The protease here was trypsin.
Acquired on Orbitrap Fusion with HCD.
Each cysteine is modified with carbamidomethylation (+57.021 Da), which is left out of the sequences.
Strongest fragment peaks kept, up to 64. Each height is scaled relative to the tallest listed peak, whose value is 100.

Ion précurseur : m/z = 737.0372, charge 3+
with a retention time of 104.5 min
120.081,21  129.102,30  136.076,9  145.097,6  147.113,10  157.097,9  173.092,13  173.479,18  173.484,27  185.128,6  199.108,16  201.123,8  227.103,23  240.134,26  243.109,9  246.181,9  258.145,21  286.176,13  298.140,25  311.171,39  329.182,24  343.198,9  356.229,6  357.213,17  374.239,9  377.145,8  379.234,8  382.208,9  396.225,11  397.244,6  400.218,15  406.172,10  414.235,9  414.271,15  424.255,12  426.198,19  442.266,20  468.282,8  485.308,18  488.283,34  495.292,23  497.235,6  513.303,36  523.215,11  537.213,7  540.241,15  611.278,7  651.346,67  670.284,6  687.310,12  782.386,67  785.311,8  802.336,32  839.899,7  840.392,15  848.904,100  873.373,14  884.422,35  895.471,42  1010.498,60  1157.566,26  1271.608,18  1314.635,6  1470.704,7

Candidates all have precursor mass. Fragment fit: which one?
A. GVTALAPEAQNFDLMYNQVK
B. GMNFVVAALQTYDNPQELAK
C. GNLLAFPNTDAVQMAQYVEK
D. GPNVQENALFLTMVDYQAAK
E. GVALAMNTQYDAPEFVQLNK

Answer: A
b and y ion matches: 19 for A, 3 for B, 1 for C, 2 for D and 3 for E.

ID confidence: 0.99
Interpreted peaks: y1 = 147.113, y2 = 246.181, y3 = 374.239, y4 = 488.283, y5 = 651.346, y6 = 782.386, y7 = 895.471, y8 = 1010.498, y9 = 1157.566, y10 = 1271.608, y12 = 1470.704, y14(2+) = 848.904, y15(2+) = 884.422, b2 = 157.097, b3 = 258.145, b4 = 329.182, b5 = 442.266, b6 = 513.303, b13 = 1314.635, y3-18 = 356.229, y3-17 = 357.213, y8-17(2+) = 497.235, y14-18(2+) = 839.899, y14-17(2+) = 840.392, b3-18 = 240.134, b4-18 = 311.171, b5-18 = 424.255, b6-18 = 495.292, a2 = 129.102, a5 = 414.271, a6 = 485.308, TA-28 internal = 145.097, TA internal = 173.092, AL internal = 185.128, PE-28 internal = 199.108, VT internal = 201.123, PE internal = 227.103, QN internal = 243.109, TAL internal = 286.176, APE internal = 298.140, NFD internal = 377.145, YNQ internal = 406.172, PEAQ internal = 426.198, MYNQ internal = 537.213, PEAQN internal = 540.241, PEAQNF internal = 687.310, F immonium = 120.081, Y immonium = 136.076